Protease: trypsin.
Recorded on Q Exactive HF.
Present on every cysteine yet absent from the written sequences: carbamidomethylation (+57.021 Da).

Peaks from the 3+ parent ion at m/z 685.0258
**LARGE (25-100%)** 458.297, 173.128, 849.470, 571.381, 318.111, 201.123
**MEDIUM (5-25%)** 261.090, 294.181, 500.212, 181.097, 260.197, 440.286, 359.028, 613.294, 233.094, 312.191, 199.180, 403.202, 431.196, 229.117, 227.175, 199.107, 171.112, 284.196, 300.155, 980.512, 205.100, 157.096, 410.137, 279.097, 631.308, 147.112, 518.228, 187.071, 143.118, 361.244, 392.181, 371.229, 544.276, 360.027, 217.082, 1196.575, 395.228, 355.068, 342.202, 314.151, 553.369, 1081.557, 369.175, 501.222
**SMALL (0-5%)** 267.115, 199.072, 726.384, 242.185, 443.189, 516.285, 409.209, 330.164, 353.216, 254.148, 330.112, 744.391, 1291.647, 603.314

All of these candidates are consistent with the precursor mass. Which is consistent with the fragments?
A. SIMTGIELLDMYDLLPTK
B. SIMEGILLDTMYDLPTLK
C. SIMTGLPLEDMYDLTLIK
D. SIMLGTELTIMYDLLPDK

B fits best.

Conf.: 99%
Fragment matches: 143.118 int GI-CO | 147.112 y1 | 171.112 int GI | 173.128 a2 | 181.097 int PT-H2O | 187.071 int EG | 199.072 int DT-H2O | 199.107 int PT | 199.180 int IL-CO | 201.123 b2 | 205.100 int TM-CO | 217.082 int DT | 227.175 int IL | 229.117 int LD | 233.094 int TM | 242.185 y2-H2O | 260.197 y2 | 261.090 int ME | 279.097 int YD | 284.196 int GIL | 294.181 int LPT-H2O | 300.155 int EGI | 312.191 int LPT | 314.151 b3-H2O | 318.111 int MEG | 330.164 int LDT | 342.202 int LLD | 361.244 y3 | 392.181 int YDL | 410.137 int MYD | 431.196 int IMEG | 440.286 y4-H2O | 458.297 y4 | 500.212 b5-H2O | 518.228 b5 | 553.369 y5-H2O | 571.381 y5 | 603.314 a6 | 631.308 b6 | 726.384 b7-H2O | 744.391 b7 | 849.470 y7 | 980.512 y8 | 1081.557 y9 | 1196.575 y10 | 1291.647 y11-H2O